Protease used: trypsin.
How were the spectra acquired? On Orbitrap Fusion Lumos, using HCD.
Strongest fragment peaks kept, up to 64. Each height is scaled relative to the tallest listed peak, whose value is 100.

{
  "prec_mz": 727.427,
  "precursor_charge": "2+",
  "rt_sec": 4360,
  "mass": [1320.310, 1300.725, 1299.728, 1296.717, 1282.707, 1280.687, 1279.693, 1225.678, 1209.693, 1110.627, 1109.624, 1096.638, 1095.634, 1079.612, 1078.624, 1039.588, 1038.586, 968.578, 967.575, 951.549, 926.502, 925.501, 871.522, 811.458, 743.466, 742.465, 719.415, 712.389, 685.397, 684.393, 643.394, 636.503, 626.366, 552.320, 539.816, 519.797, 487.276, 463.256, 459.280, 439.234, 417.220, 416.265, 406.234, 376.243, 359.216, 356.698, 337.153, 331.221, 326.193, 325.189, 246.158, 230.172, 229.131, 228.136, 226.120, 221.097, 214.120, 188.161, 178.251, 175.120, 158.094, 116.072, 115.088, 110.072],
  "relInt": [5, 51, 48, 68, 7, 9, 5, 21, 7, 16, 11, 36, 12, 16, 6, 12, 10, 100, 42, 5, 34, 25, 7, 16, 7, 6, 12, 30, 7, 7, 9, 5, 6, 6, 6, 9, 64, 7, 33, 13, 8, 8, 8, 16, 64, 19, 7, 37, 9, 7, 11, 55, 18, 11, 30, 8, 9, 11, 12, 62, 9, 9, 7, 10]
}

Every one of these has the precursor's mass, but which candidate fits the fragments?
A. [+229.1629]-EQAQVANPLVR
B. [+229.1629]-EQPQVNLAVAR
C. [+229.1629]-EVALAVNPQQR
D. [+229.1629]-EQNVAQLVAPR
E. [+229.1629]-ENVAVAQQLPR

The peptide is [+229.1629]-EQPQVNLAVAR (B).

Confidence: 0.99
Peak identities: 158.094: y1-17, 175.120: y1, 229.131: y2-17, 230.172: whole tag, 246.158: y2, 325.189: PQV internal, 331.221: a1, 359.216: b1, 416.265: y4, 439.234: PQVN internal, 459.280: a2, 487.276: b2, 552.320: PQVNL internal, 626.366: y6-17, 643.394: y6, 684.393: a4, 712.389: b4, 742.465: y7, 811.458: b5, 925.501: b6, 967.575: y9, 1038.586: b7, 1039.588: b7+i, 1095.634: y10, 1109.624: b8